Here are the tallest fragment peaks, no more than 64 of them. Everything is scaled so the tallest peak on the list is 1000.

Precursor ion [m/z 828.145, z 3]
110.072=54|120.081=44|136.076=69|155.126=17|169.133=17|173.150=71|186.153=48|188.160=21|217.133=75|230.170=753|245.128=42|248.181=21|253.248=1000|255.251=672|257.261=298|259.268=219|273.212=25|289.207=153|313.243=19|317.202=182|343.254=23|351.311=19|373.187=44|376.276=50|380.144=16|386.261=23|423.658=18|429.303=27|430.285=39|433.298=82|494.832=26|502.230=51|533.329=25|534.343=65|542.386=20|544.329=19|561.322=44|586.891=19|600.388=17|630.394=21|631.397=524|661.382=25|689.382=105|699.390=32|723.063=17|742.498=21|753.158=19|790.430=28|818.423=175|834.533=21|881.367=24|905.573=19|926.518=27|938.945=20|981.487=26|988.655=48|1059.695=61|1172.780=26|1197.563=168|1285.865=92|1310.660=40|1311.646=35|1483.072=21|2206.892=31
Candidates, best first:
* [TMT6plex]-SPFQEYTDLLAK[TMT6plex]PTGK[TMT6plex]: 99%
Modifications: a TMT 6/10/11-plex tag on the N-terminus, a TMT 6/10/11-plex tag on K12 and a TMT 6/10/11-plex tag on K16
Molecular formula: C106[13C]12H187N22[15N]3O32
Calculated monoisotopic mass: 2481.4088 Da
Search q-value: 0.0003
Measured neutral mass: 2481.413 Da
Interpreted peaks: 376.276 [y1 +K[TMT6plex]] | 433.298 [y2 +G] | 534.343 [y3 +T] | 631.397 [y4 +P] | 988.655 [y5 +K[TMT6plex]] | 494.832 [y5(2+)] | 1059.695 [y6 +A] | 1172.780 [y7 +L] | 586.891 [y7(2+)] | 1285.865 [y8 +L] | 317.202 [b1 +[TMT6plex]-S] | 561.322 [b3 +PF] | 689.382 [b4 +Q] | 818.423 [b5 +E] | 981.487 [b6 +Y] | 1197.563 [b8 +TD] | 1310.660 [b9 +L] | 926.518 [b12(2+) +LAK[TMT6plex]] | 289.207 [a1] | 386.261 [a2] | 533.329 [a3] | 661.382 [a4] | 790.430 [a5] | 373.187 [int(PFQ)] | 380.144 [int(YTD)] | 502.230 [int(PFQE)] | 542.386 [int(LAK[TMT6plex])] | 120.081 [imm F] | 136.076 [imm Y] | 230.170 [tag ion]

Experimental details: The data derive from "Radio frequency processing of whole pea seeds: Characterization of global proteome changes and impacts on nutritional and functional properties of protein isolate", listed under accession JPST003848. The sample comes from Lathyrus oleraceus subsp. oleraceus. Sample details: material: seed protein isolate. The proteins were cleaved with trypsin. Which instrument? Q Exactive.